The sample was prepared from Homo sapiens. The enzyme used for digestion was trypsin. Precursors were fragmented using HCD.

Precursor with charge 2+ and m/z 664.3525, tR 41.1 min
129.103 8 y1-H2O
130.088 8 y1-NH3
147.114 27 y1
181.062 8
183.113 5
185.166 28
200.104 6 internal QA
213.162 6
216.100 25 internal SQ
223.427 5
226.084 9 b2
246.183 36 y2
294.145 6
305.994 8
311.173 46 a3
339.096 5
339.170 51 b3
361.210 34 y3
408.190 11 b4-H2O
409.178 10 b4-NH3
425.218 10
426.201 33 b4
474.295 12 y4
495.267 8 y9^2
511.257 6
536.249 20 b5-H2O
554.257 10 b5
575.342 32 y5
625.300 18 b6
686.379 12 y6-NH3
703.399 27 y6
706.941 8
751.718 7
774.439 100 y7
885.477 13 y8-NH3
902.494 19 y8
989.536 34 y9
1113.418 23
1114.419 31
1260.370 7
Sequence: [Gln->pyro-Glu]-QNLSQAQTLDVK
Estimated confidence: 0.99
Molecular formula: C56H94N16O21; Mass error: +9.4 ppm